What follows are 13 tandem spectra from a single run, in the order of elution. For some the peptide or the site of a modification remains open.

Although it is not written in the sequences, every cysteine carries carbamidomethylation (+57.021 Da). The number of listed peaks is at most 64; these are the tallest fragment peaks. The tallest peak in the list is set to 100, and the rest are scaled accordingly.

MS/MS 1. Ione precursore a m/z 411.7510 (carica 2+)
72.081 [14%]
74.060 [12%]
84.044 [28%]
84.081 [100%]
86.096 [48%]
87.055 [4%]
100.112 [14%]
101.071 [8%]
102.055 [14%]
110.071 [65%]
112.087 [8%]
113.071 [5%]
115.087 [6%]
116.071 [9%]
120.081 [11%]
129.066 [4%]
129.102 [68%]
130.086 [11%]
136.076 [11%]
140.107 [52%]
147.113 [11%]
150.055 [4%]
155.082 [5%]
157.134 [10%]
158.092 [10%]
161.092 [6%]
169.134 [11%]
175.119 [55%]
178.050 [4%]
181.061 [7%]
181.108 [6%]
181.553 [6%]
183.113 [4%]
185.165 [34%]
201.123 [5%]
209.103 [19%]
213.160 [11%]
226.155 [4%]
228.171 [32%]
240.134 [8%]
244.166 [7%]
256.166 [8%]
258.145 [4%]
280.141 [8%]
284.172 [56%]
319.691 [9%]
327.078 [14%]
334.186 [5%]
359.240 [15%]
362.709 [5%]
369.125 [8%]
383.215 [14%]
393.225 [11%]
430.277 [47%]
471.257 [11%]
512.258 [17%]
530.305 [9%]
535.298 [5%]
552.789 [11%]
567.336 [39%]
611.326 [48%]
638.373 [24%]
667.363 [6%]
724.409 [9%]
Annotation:
175.119	y1 +R
359.240	y3 +AI
430.277	y4 +A
567.336	y5 +H
284.172	y5 2+
638.373	y6 +A
319.691	y6 2+
256.166	b2 +K(prop)A
393.225	b3 +H
535.298	b5 +AA
158.092	y1-NH3
157.134	a1
228.171	a2
280.141	internal-AHA
86.096	immonium L/I
110.071	immonium H
112.087	immonium R-NH3
Top candidate: K(prop)AHAAIR 0.90
Cleavages seen: 6 of 6; Protein match: Large ribosomal subunit protein uL18 (RPL5, P46777)

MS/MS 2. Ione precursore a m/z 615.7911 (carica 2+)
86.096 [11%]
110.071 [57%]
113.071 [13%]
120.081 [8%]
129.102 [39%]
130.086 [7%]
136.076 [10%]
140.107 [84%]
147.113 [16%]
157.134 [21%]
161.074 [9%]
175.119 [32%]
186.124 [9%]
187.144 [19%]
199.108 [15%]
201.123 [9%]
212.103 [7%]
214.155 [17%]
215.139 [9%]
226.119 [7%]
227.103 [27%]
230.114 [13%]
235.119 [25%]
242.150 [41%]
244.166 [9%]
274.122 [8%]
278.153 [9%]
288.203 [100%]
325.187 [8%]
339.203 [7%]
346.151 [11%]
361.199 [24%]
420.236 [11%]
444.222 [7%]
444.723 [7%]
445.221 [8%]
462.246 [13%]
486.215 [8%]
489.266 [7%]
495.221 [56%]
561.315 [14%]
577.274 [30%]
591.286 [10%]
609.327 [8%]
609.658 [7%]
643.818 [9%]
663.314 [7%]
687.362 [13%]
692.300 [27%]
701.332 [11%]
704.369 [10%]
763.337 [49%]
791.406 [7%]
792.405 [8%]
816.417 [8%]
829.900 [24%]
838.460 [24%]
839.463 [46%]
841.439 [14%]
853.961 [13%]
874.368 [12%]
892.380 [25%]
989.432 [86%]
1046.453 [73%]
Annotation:
175.119	y1 +R
361.199	y2 +W
577.274	y4 +SE
692.300	y5 +D
763.337	y6 +A
892.380	y7 +E
989.432	y8 +P
495.221	y8 2+
1046.453	y9 +G
242.150	b2 +K(prop)G
339.203	b3 +P
874.368	y7-H2O
486.215	y8-H2O 2+
157.134	a1
214.155	a2
Top candidate: K(prop)GPEADSEWR 0.90
Cleavages seen: 8 of 9; Protein match: Eukaryotic translation initiation factor 3 subunit A (EIF3A, Q14152)

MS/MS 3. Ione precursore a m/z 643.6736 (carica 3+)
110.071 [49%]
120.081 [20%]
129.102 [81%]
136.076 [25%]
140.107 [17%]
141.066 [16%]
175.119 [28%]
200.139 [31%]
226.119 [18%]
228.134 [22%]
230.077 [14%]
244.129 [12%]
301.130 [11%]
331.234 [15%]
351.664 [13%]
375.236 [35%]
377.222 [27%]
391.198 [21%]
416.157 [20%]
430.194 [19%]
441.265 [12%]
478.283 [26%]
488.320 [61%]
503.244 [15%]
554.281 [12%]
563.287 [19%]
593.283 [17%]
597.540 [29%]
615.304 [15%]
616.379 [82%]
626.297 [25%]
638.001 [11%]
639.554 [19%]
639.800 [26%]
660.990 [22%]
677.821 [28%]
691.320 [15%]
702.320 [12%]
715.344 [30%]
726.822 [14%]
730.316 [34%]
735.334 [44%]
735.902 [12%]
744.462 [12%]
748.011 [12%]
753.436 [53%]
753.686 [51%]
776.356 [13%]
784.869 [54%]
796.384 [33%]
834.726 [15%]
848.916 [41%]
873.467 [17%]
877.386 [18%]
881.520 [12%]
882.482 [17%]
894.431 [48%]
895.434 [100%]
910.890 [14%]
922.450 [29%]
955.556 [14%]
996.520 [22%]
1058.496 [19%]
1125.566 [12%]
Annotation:
331.234	y2 +K(prop)K
744.462	y6
881.520	y7 +H
441.265	y7 2+
735.902	y12 2+
230.077	b2 +ND
593.283	b10 2+
129.102	y1-H2O
638.001	precursor-NH3 3+
110.071	immonium H
120.081	immonium F
Top candidate: NDTKEDVFVHQTAIK(prop)K 0.35; else none of these 0.65

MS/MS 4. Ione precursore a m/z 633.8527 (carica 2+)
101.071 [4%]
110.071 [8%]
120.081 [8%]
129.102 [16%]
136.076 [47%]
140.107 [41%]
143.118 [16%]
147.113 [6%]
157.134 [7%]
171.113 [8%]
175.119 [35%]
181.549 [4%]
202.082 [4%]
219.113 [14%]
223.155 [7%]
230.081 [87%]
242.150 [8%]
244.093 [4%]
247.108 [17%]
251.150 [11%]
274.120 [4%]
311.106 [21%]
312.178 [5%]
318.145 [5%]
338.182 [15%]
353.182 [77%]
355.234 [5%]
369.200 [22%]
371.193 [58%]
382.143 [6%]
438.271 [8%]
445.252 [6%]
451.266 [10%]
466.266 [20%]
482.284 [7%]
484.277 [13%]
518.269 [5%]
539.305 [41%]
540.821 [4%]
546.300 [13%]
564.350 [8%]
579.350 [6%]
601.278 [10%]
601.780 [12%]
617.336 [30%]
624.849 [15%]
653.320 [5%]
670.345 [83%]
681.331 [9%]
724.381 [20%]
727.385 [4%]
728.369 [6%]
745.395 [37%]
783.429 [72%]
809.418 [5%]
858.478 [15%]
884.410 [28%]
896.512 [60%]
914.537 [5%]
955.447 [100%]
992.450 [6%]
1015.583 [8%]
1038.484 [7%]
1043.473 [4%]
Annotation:
175.119	y1 +R
312.178	y2 +H
369.200	y3 +G
482.284	y4 +I
539.305	y5 +G
670.345	y6 +M
783.429	y7 +I
896.512	y8 +L
540.821	y9 2+ +K(prop)
371.193	b3 +EGK(prop)
484.277	b4 +L
653.320	y6-NH3
353.182	b3-H2O
466.266	b4-H2O
579.350	b5-H2O
624.849	precursor-H2O 2+
143.118	internal-GI-CO
171.113	internal-GI
242.150	internal-GK(prop)
355.234	internal-GK(prop)L
110.071	immonium H
Top candidate: EGK(prop)LIMGIGHR 0.90
Cleavages seen: 9 of 10; Protein match: ATP-citrate synthase (ACLY, P53396)

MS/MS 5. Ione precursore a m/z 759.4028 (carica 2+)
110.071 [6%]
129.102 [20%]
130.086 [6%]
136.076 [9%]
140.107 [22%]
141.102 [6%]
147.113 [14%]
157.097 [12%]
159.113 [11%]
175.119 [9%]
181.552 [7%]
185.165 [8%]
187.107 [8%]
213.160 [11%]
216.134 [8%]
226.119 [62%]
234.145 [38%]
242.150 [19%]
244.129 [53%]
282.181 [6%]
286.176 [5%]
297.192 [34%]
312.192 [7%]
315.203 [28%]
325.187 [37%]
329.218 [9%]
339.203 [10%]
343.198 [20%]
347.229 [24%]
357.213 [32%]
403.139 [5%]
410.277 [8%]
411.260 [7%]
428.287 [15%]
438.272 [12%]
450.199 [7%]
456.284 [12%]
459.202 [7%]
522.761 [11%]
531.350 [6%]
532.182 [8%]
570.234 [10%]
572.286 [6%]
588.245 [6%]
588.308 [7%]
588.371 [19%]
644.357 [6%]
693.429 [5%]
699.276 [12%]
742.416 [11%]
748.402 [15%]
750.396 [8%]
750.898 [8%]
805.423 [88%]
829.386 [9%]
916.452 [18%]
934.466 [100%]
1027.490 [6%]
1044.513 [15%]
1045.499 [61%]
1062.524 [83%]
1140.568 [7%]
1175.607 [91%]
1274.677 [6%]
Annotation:
147.113	y1 +K
234.145	y2 +S
347.229	y3 +I
531.350	y4 +K(prop)
588.371	y5 +G
748.402	y6 +C
805.423	y7 +G
934.466	y8 +E
1062.524	y9 +Q
1175.607	y10 +L
588.308	y10 2+
1274.677	y11 +V
157.097	b2 +VG
244.129	b3 +S
343.198	b4 +V
456.284	b5 +L
130.086	y1-NH3
329.218	y3-H2O
916.452	y8-H2O
1044.513	y9-H2O
1045.499	y9-NH3
522.761	y9-H2O 2+
226.119	b3-H2O
325.187	b4-H2O
438.272	b5-H2O
129.102	a2
216.134	a3
315.203	a4
428.287	a5
750.396	precursor-H2O 2+
159.113	internal-SV-CO
185.165	internal-VL-CO
187.107	internal-SV
213.160	internal-VL
242.150	internal-LQ
357.213	internal-GSVL
459.202	internal-GCGK(prop)
750.898	precursor-H2O 2+ iso1
Top candidate: VGSVLQEGCGK(prop)ISK 0.90
Cleavages seen: 12 of 13; Protein match: Succinate dehydrogenase [ubiquinone] flavoprotein subunit, mitochondrial (SDHA, P31040)

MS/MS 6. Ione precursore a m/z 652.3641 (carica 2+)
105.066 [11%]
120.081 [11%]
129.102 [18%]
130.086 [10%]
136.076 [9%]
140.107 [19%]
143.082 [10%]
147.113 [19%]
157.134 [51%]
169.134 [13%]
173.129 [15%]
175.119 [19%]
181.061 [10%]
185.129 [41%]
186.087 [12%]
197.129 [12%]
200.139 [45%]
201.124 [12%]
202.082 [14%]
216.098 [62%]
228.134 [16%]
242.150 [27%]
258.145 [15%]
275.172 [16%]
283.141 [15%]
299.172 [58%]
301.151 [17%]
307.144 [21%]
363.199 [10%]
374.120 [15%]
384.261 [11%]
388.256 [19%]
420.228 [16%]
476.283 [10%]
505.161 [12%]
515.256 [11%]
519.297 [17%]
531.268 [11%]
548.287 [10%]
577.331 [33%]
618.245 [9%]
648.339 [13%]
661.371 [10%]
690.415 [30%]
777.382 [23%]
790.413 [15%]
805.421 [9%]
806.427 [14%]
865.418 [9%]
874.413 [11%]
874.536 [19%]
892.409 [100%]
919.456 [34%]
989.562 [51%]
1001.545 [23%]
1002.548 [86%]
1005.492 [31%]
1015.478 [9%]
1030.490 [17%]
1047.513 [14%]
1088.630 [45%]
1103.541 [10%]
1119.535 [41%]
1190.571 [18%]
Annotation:
175.119	y1 +R
363.199	y3 +TS
476.283	y4 +L
577.331	y5 +T
690.415	y6 +L
874.536	y7 +K(prop)
989.562	y8 +D
1088.630	y9 +V
216.098	b2 +SQ
Top candidate: SQVDK(prop)LTLTSR 0.90
Cleavages seen: 8 of 10; Protein match: Ornithine aminotransferase, mitochondrial (OAT, P04181)

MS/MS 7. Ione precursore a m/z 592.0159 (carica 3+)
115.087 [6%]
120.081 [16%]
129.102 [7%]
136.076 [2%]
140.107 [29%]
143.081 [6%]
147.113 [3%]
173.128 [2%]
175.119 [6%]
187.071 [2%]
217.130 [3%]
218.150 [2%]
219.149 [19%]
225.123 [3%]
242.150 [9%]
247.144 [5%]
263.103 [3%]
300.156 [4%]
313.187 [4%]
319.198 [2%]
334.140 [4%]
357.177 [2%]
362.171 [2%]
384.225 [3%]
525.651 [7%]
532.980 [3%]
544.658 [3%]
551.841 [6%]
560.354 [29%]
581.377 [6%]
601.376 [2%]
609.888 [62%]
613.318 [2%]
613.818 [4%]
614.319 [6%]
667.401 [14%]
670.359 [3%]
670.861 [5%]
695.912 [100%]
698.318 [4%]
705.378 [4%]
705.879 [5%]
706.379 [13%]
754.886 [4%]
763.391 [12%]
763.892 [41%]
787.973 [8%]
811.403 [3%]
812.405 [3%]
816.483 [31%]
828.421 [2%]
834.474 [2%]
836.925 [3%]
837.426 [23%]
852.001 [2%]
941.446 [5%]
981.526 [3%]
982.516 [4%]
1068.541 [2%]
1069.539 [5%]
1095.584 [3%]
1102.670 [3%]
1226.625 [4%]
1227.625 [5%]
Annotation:
175.119	y1 +R
581.377	y5
560.354	y9 2+
609.888	y10 2+ +V
667.401	y11 2+ +D
695.912	y12 2+ +G
787.973	y13 2+ +K(prop)
525.651	y13 3+
816.483	y14 2+ +G
544.658	y14 3+
852.001	y15 2+ +A
143.081	b2 +AA
384.225	b4 +GK(prop)
1102.670	y9-NH3
551.841	y9-NH3 2+
601.376	y10-NH3 2+
115.087	a2
242.150	internal-GK(prop)
313.187	internal-AGK(prop)
357.177	internal-K(prop)GD
Top candidate: AAGK(prop)GDVPTK(prop)RPPVLR 0.90
Cleavages seen: 9 of 15; Protein match: Large ribosomal subunit protein eL8 (RPL7A, P62424)

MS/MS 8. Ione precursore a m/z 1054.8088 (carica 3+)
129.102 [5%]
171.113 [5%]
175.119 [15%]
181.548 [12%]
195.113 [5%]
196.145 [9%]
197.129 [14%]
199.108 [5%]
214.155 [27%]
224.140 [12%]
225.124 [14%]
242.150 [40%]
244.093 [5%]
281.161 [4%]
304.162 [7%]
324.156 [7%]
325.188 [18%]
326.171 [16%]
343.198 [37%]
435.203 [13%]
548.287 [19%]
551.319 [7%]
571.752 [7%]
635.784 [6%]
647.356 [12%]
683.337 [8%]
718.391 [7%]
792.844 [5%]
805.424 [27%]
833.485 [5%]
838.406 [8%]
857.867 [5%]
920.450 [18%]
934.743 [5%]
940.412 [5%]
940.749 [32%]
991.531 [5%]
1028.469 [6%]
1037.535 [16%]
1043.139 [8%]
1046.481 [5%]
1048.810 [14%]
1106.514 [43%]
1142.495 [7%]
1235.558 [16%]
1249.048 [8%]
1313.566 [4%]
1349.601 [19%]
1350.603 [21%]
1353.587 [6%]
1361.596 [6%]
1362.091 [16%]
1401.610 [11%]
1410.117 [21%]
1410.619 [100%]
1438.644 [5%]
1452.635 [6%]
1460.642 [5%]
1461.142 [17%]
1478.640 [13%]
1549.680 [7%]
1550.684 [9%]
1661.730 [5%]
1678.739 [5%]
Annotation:
175.119	y1 +R
304.162	y2 +E
435.203	y3 +M
548.287	y4 +L
647.356	y5 +V
718.391	y6 +A
805.424	y7 +S
920.450	y8 +D
1106.514	y10 +GE
1235.558	y11 +E
1349.601	y12 +N
1478.640	y13 +E
1549.680	y14 +A
1678.739	y15 +Q(deam)
1249.048	y23 2+
1313.566	y24 2+ +E
1362.091	y25 2+ +P
1410.619	y26 2+ +P
940.749	y26 3+
1461.142	y27 2+ +T
242.150	b2 +QL
343.198	b3 +T
1460.642	y13-H2O
1401.610	y26-H2O 2+
1452.635	y27-NH3 2+
224.140	b2-H2O
225.124	b2-NH3
325.188	b3-H2O
326.171	b3-NH3
214.155	a2
1048.810	precursor-H2O 3+
171.113	internal-AV
195.113	internal-PP
199.108	internal-TP
244.093	internal-QD
324.156	internal-PPE
1350.603	y12 iso1
1550.684	y14 iso1
Top candidate: QLTPPEGSSKSEQDQ(deam)AENEGEDSAVLMER 0.35; else QLTPPEGSSKSEQ(deam)DQAENEGEDSAVLMER 0.30; else QLTPPEGSSKSEQDQAENEGEDSAVLMER via the M+1 peak 0.30

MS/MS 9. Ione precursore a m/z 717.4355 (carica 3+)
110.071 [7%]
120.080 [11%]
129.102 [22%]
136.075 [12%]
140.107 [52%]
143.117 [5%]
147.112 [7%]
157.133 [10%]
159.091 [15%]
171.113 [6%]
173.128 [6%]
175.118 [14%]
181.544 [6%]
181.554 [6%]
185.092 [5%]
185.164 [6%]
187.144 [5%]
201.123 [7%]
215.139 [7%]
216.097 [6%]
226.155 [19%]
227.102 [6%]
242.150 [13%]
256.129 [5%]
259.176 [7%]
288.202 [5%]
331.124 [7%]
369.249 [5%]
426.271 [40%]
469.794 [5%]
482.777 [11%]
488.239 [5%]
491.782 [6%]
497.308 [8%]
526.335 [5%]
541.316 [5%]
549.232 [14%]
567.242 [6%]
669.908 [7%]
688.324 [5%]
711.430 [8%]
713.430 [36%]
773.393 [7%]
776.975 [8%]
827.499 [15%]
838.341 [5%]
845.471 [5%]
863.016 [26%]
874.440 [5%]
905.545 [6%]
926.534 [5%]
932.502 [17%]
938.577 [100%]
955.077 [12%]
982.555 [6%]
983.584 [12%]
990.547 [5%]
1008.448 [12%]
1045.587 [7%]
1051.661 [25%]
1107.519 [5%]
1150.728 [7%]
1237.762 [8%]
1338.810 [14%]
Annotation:
175.118	y1 +R
713.430	y7
938.577	y9 +PK
469.794	y9 2+
1051.661	y10 +L
526.335	y10 2+
1150.728	y11 +V
1237.762	y12 +S
1338.810	y13 +T
669.908	y13 2+
776.975	y15 2+ +TI
827.499	y16 2+ +T
863.016	y17 2+ +A
955.077	y18 2+ +K(prop)
983.584	y19 2+ +G
242.150	b2 +K(prop)G
426.271	b3 +K(prop)
497.308	b4 +A
982.555	b9-H2O
491.782	b9-H2O 2+
541.316	b10-H2O 2+
157.133	a1
711.430	precursor-H2O 3+
143.117	internal-VA-CO
171.113	internal-VA
187.144	internal-TI-CO
215.139	internal-TI
226.155	internal-PK
Top candidate: K(prop)GK(prop)ATTITSVLPKPALVASR 0.90
Cleavages seen: 12 of 19; Protein match: Carbamoyl-phosphate synthase [ammonia], mitochondrial (CPS1, P31327)

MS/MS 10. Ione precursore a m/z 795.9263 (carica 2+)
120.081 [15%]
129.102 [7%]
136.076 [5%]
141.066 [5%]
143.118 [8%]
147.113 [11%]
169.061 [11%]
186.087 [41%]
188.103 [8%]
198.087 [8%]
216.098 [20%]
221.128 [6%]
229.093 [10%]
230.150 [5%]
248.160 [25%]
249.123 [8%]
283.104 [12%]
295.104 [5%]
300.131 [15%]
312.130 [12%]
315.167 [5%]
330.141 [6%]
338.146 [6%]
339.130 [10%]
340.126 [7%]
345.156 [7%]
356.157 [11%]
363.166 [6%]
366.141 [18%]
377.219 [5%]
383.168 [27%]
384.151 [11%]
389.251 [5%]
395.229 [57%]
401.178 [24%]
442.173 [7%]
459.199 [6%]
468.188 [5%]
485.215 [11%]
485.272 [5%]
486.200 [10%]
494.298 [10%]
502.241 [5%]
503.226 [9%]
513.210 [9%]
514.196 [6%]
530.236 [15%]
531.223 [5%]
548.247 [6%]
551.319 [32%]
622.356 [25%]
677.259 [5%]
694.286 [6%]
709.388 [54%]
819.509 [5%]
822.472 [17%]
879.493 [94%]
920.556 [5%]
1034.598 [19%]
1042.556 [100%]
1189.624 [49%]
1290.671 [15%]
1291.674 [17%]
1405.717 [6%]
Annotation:
389.251	y3 +LTR
819.509	y6 +FK(prop)V
920.556	y7 +T
1034.598	y8 +N
143.118	a2
120.081	immonium F
Top candidate: AVDDGVNTFK(prop)VLTR 0.40; else none of these 0.60

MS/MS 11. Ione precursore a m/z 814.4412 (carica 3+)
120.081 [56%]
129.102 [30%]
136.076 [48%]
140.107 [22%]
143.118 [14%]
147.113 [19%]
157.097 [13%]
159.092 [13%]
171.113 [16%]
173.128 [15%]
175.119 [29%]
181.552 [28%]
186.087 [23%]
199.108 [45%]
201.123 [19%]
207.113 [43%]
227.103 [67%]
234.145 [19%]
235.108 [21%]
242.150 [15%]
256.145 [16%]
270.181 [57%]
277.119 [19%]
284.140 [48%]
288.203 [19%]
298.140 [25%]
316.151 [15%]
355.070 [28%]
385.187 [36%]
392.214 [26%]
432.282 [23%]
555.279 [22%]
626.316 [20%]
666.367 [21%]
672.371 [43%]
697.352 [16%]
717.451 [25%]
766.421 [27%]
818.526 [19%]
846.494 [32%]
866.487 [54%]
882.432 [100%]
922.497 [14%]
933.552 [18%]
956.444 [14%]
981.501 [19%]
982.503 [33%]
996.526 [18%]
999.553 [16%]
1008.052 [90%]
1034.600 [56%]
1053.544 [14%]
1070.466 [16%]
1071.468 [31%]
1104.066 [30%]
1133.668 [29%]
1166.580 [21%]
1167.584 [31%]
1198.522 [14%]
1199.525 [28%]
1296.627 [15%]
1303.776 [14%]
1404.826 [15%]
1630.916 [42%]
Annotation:
175.119	y1 +R
818.526	y6
933.552	y7 +D
1034.600	y8 +T
1133.668	y9 +V
1303.776	y11 +GL
1404.826	y12 +T
1630.916	y14 +PE
866.487	y15 2+ +T
1008.052	y17 2+ +PW
201.123	b2 +LS
173.128	a2
270.181	a3
298.140	internal-VTD-H2O
316.151	internal-VTD
385.187	internal-PWT
120.081	immonium F
159.092	immonium W
Top candidate: LSPEPWTPETGLVTDAFK(prop)LKR 0.45; else LSPEPWTPETGLVTDAFKLK(prop)R 0.45
Positional isomers that this scan does not fully resolve.

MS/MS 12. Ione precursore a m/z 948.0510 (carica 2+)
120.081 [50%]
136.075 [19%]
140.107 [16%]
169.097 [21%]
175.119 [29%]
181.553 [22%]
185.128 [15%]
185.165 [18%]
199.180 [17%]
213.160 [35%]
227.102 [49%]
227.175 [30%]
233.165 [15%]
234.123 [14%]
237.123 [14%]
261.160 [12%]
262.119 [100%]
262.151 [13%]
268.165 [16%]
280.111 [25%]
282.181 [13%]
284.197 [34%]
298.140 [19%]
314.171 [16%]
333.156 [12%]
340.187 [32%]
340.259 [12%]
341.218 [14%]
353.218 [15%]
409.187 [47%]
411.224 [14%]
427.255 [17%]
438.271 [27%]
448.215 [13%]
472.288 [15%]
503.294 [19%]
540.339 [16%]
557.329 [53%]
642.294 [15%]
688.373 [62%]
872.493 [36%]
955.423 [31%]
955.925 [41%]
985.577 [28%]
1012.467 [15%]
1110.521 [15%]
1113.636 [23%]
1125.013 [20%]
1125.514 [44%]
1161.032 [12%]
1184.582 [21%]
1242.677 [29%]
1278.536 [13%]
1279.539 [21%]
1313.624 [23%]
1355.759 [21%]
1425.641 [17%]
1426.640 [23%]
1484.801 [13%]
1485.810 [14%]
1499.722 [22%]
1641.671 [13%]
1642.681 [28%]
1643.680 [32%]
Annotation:
175.119	y1 +R
262.151	y2 +S
503.294	y4 +GK(prop)
688.373	y6 +GQ
872.493	y7 +K(prop)
985.577	y8 +L
1113.636	y9 +Q
1242.677	y10 +E
1355.759	y11 +L
1484.801	y12 +E
227.175	b2 +IL
340.259	b3 +L
540.339	b5 +AE
199.180	a2
314.171	internal-LAE
427.255	internal-LLAE
1485.810	y12 iso1
Top candidate: ILLAELEQLK(prop)GQGK(prop)SR 0.90
Cleavages seen: 12 of 15; Protein match: Vimentin (VIM, P08670)

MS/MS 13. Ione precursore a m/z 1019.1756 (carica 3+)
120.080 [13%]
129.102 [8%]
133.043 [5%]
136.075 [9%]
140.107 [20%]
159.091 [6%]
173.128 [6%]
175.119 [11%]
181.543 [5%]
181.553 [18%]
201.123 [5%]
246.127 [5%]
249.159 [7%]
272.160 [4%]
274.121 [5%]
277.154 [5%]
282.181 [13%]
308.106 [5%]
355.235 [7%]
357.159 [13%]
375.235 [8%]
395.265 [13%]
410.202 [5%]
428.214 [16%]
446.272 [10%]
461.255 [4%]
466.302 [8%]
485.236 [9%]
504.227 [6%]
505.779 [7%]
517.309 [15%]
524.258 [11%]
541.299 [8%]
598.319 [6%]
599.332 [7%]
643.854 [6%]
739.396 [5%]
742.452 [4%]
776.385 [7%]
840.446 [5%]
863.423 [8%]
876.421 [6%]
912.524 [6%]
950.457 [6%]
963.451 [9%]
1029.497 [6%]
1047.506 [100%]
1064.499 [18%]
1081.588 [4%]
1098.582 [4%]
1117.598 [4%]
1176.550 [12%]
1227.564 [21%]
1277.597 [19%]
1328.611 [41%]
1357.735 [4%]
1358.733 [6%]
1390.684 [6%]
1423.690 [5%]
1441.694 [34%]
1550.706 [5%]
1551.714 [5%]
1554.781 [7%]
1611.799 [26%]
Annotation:
175.119	y1 +R
375.235	y3 +SI
446.272	y4 +A
517.309	y5 +A
776.385	y8 +GSD
863.423	y9 +S
950.457	y10 +S
1047.506	y11 +P
524.258	y11 2+
1176.550	y12 +E
1277.597	y13 +T
1390.684	y14 +L
1550.706	y15 +C
277.154	b2 +YL
742.452	b6
643.854	b12 2+
1357.735	b13 +A
1029.497	y11-H2O
541.299	b4-NH3
1098.582	b10-H2O
599.332	b11-H2O 2+
249.159	a2
173.128	internal-TV-CO
201.123	internal-TV
246.127	internal-CL-CO
272.160	internal-LAS
274.121	internal-CL
282.181	internal-PK(prop)
308.106	internal-FC
395.265	internal-LPK(prop)
466.302	internal-PK(prop)LA
120.080	immonium F
133.043	immonium C(cam)
136.075	immonium Y
1358.733	b13 iso1
1551.714	y15 iso1
Top candidate: YLPK(prop)LASGETVAAFCLTEPSSGSDAASIR via the M+1 peak 0.90
Cleavages seen: 16 of 28; Protein match: Very long-chain specific acyl-CoA dehydrogenase, mitochondrial (ACADVL, P49748)

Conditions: Species listed for the study: Escherichia coli and Homo sapiens. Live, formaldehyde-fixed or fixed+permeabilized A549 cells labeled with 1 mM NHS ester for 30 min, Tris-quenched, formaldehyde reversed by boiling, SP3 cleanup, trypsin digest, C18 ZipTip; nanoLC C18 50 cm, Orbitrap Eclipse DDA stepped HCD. Proteolysis: trypsin. Mass spectrometer Orbitrap Eclipse, fragmentation HCD.